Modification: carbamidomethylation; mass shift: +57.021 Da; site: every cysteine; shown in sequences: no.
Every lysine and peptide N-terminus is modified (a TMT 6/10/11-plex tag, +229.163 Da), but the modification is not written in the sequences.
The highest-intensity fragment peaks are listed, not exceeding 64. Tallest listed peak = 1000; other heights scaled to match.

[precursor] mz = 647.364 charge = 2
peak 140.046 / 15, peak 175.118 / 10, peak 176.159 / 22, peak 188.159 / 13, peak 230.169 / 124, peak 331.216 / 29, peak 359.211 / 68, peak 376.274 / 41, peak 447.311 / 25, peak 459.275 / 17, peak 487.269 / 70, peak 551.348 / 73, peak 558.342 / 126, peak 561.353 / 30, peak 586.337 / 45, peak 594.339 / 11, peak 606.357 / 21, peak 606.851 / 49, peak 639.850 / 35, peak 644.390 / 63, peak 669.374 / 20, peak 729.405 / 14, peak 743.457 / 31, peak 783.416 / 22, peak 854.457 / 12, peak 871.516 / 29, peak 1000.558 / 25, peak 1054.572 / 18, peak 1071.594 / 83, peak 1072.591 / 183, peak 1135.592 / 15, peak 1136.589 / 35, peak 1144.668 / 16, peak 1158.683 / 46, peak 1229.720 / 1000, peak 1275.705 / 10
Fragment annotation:
cleaved tag: 230.169
a1: 331.216
b1: 359.211
y1: 376.274
y2: 447.311
a2: 459.275
b2: 487.269
a3: 558.342
y3: 561.353
b3: 586.337
y4-CH4SO: 644.390
b4-CH4SO: 669.374
y5-CH4SO: 743.457
b5-CH4SO: 783.416
b6-CH4SO: 854.457
y6-CH4SO: 871.516
Match: EQVM(+15.99)NAK
ID confidence: very high
Chemical formula: C49[13C]8H98N12[15N]2O17S
Theoretical neutral mass: 1292.7164 Da
Intensity explained: 31%
Cleavages seen: 6 of 6
Protein match: CYRIA/CYRIB Rac1 binding domain-containing protein (NEMVEDRAFT_v1g242616, A7S3J0)
Residues: 1219-1225
Organism: Nematostella vectensis

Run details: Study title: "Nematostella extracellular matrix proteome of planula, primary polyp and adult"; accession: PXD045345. Sample origin: Nematostella vectensis. Sample conditions: material: decellularized mesoglea (extracellular matrix). The protease here was trypsin. Acquired on Q Exactive.